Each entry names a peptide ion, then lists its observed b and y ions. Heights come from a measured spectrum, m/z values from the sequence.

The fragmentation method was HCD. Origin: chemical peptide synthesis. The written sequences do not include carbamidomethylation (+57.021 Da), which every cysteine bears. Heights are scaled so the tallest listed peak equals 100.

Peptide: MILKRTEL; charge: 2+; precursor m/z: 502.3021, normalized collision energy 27
MZ 132.102 INT 2 = y1
MZ 245.132 INT 31 = b2
MZ 323.698 INT 2 = y5^2
MZ 358.216 INT 3 = b3
MZ 372.233 INT 1 = b6^2
MZ 380.240 INT 30 = y6^2
MZ 436.782 INT 19 = y7^2
MZ 518.293 INT 10 = y4
MZ 642.412 INT 1 = b5
MZ 646.388 INT 35 = y5
MZ 743.460 INT 2 = b6
MZ 759.472 INT 100 = y6
MZ 872.556 INT 14 = y7

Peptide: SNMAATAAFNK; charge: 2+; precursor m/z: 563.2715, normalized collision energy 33
MZ 147.113 INT 5 = y1
MZ 202.082 INT 100 = b2
MZ 261.156 INT 20 = y2
MZ 333.123 INT 23 = b3
MZ 404.160 INT 5 = b4
MZ 408.224 INT 19 = y3
MZ 475.197 INT 2 = b5
MZ 479.261 INT 15 = y4
MZ 550.298 INT 15 = y5
MZ 651.346 INT 29 = y6
MZ 722.383 INT 48 = y7
MZ 793.420 INT 40 = y8
MZ 924.461 INT 19 = y9

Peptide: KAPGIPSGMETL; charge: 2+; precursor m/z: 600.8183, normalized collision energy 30
MZ 132.102 INT 36 = y1
MZ 200.139 INT 16 = b2
MZ 233.150 INT 100 = y2
MZ 297.192 INT 2 = b3
MZ 362.192 INT 3 = y3
MZ 420.226 INT 3 = b9^2
MZ 467.298 INT 65 = b5
MZ 484.747 INT 8 = b10^2
MZ 535.271 INT 11 = b11^2
MZ 651.382 INT 5 = b7
MZ 708.404 INT 14 = b8
MZ 734.339 INT 76 = y7
MZ 839.444 INT 27 = b9
MZ 968.487 INT 57 = b10
MZ 1001.497 INT 18 = y10
MZ 1069.535 INT 16 = b11

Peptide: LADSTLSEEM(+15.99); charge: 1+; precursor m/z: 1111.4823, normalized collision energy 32
MZ 166.053 INT 81 = y1
MZ 185.128 INT 19 = b2
MZ 295.096 INT 95 = y2
MZ 300.155 INT 100 = b3
MZ 387.187 INT 32 = b4
MZ 488.235 INT 70 = b5
MZ 511.170 INT 74 = y4
MZ 601.319 INT 24 = b6
MZ 624.255 INT 40 = y5
MZ 688.351 INT 20 = b7

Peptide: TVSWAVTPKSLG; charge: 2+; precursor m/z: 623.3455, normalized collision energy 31
MZ 189.123 INT 7 = y2
MZ 201.123 INT 66 = b2
MZ 276.155 INT 2 = y3
MZ 288.155 INT 24 = b3
MZ 404.250 INT 9 = y4
MZ 474.235 INT 3 = b4
MZ 479.771 INT 2 = y9^2
MZ 501.303 INT 100 = y5
MZ 523.287 INT 3 = y10^2
MZ 545.272 INT 10 = b5
MZ 585.830 INT 2 = b11^2
MZ 602.351 INT 53 = y6
MZ 644.340 INT 3 = b6
MZ 701.419 INT 36 = y7
MZ 745.388 INT 2 = b7
MZ 772.456 INT 62 = y8
MZ 958.536 INT 20 = y9
MZ 970.536 INT 4 = b9
MZ 1045.568 INT 51 = y10
MZ 1057.568 INT 7 = b10

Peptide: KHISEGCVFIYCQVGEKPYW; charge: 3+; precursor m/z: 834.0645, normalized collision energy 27
MZ 205.097 INT 49 = y1
MZ 266.161 INT 5 = b2
MZ 368.160 INT 7 = y2
MZ 379.245 INT 14 = b3
MZ 406.690 INT 10 = b7^2
MZ 456.224 INT 29 = b8^2
MZ 465.213 INT 62 = y3
MZ 529.758 INT 67 = b9^2
MZ 583.769 INT 17 = y9^2
MZ 586.300 INT 53 = b10^2
MZ 593.308 INT 33 = y4
MZ 595.320 INT 7 = b5
MZ 665.300 INT 9 = y10^2
MZ 667.832 INT 36 = b11^2
MZ 722.351 INT 13 = y5
MZ 747.847 INT 19 = b12^2
MZ 779.372 INT 100 = y6
MZ 811.876 INT 34 = b13^2
MZ 812.372 INT 40 = b7
MZ 861.411 INT 34 = b14^2
MZ 878.441 INT 54 = y7
MZ 889.921 INT 8 = b15^2
MZ 911.440 INT 46 = b8
MZ 954.443 INT 13 = b16^2
MZ 1006.499 INT 16 = y8
MZ 1018.490 INT 8 = b17^2
MZ 1058.509 INT 65 = b9
MZ 1148.548 INT 15 = b19^2
MZ 1166.530 INT 27 = y9
MZ 1171.593 INT 56 = b10
MZ 1329.593 INT 21 = y10
MZ 1334.656 INT 18 = b11

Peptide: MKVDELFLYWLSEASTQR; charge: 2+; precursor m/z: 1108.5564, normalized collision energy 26
MZ 175.119 INT 9 = y1
MZ 260.143 INT 9 = b2
MZ 491.257 INT 9 = y4
MZ 562.294 INT 27 = y5
MZ 603.281 INT 9 = b5
MZ 691.337 INT 9 = y6
MZ 716.365 INT 45 = b6
MZ 778.369 INT 64 = y7
MZ 863.433 INT 36 = b7
MZ 891.453 INT 64 = y8
MZ 976.517 INT 64 = b8
MZ 1077.532 INT 100 = y9
MZ 1139.581 INT 45 = b9
MZ 1240.596 INT 82 = y10
MZ 1325.660 INT 9 = b10
MZ 1353.680 INT 45 = y11
MZ 1500.748 INT 36 = y12
MZ 1613.832 INT 9 = y13

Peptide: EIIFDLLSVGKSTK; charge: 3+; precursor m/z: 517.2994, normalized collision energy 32
MZ 147.113 INT 6 = y1
MZ 243.134 INT 17 = b2
MZ 248.160 INT 3 = y2
MZ 335.193 INT 10 = y3
MZ 353.708 INT 6 = y7^2
MZ 356.218 INT 1 = b3
MZ 410.250 INT 13 = y8^2
MZ 463.287 INT 4 = y4
MZ 466.792 INT 23 = y9^2
MZ 520.309 INT 36 = y5
MZ 524.306 INT 49 = y10^2
MZ 597.840 INT 100 = y11^2
MZ 618.313 INT 3 = b5
MZ 619.377 INT 23 = y6
MZ 654.382 INT 31 = y12^2
MZ 706.409 INT 91 = y7
MZ 819.493 INT 45 = y8
MZ 932.578 INT 15 = y9
MZ 1030.582 INT 2 = b9
MZ 1047.604 INT 19 = y10
MZ 1194.673 INT 3 = y11

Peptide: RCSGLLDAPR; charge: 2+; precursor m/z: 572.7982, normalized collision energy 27
MZ 175.119 INT 9 = y1
MZ 272.172 INT 3 = y2
MZ 343.209 INT 100 = y3
MZ 574.277 INT 2 = b5
MZ 687.361 INT 2 = b6
MZ 741.425 INT 3 = y7
MZ 802.388 INT 99 = b7
MZ 828.457 INT 2 = y8
MZ 873.425 INT 14 = b8
MZ 970.477 INT 2 = b9
MZ 988.488 INT 7 = y9

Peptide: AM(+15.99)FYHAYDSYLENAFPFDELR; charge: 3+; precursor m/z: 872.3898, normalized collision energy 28
MZ 175.119 INT 4 = y1
MZ 288.203 INT 4 = y2
MZ 388.701 INT 19 = y6^2
MZ 417.246 INT 4 = y3
MZ 462.235 INT 7 = y7^2
MZ 532.273 INT 4 = y4
MZ 551.719 INT 3 = b9^2
MZ 633.250 INT 3 = b10^2
MZ 666.270 INT 2 = b5
MZ 679.341 INT 6 = y5
MZ 689.792 INT 5 = b11^2
MZ 737.308 INT 2 = b6
MZ 754.314 INT 6 = b12^2
MZ 776.394 INT 100 = y6
MZ 811.335 INT 5 = b13^2
MZ 846.854 INT 30 = b14^2
MZ 900.371 INT 4 = b7
MZ 923.462 INT 40 = y7
MZ 994.499 INT 12 = y8
MZ 1015.398 INT 7 = b8
MZ 1102.430 INT 9 = b9
MZ 1108.542 INT 14 = y9
MZ 1237.585 INT 8 = y10
MZ 1265.493 INT 14 = b10
MZ 1378.577 INT 7 = b11
MZ 1507.620 INT 2 = b12

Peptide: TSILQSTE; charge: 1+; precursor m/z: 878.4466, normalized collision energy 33
MZ 148.060 INT 14 = y1
MZ 189.087 INT 26 = b2
MZ 249.108 INT 16 = y2
MZ 302.171 INT 100 = b3
MZ 336.140 INT 12 = y3
MZ 415.255 INT 36 = b4
MZ 464.199 INT 16 = y4
MZ 543.314 INT 9 = b5
MZ 577.283 INT 12 = y5
MZ 630.346 INT 6 = b6

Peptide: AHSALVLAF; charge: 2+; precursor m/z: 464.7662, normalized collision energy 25
MZ 166.086 INT 100 = y1
MZ 209.103 INT 3 = b2
MZ 237.123 INT 53 = y2
MZ 290.166 INT 2 = b6^2
MZ 296.135 INT 2 = b3
MZ 346.708 INT 19 = b7^2
MZ 350.207 INT 3 = y3
MZ 367.172 INT 5 = b4
MZ 382.227 INT 6 = b8^2
MZ 480.257 INT 19 = b5
MZ 579.325 INT 90 = b6
MZ 692.409 INT 89 = b7
MZ 763.446 INT 52 = b8

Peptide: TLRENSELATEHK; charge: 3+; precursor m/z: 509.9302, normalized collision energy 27
MZ 147.113 INT 6 = y1
MZ 215.139 INT 7 = b2
MZ 257.635 INT 4 = y4^2
MZ 284.172 INT 16 = y2
MZ 293.153 INT 14 = y5^2
MZ 307.666 INT 3 = b5^2
MZ 349.695 INT 26 = y6^2
MZ 351.182 INT 9 = b6^2
MZ 371.240 INT 3 = b3
MZ 413.214 INT 7 = y3
MZ 414.217 INT 3 = y7^2
MZ 415.704 INT 27 = b7^2
MZ 457.733 INT 4 = y8^2
MZ 472.246 INT 10 = b8^2
MZ 500.283 INT 3 = b4
MZ 507.764 INT 3 = b9^2
MZ 514.262 INT 51 = y4
MZ 585.299 INT 100 = y5
MZ 614.326 INT 17 = b5
MZ 657.326 INT 15 = y11^2
MZ 691.339 INT 4 = b12^2
MZ 698.383 INT 61 = y6
MZ 701.358 INT 28 = b6
MZ 713.868 INT 6 = y12^2
MZ 827.426 INT 8 = y7
MZ 830.400 INT 87 = b7
MZ 914.458 INT 1 = y8
MZ 943.484 INT 13 = b8
MZ 1014.521 INT 3 = b9
MZ 1244.612 INT 2 = b11

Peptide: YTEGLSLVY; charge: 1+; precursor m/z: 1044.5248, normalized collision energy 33
MZ 182.081 INT 10 = y1
MZ 265.118 INT 81 = b2
MZ 281.150 INT 34 = y2
MZ 394.161 INT 25 = b3
MZ 451.182 INT 100 = b4
MZ 481.266 INT 3 = y4
MZ 564.266 INT 41 = b5
MZ 651.298 INT 54 = b6
MZ 764.383 INT 25 = b7
MZ 863.451 INT 7 = b8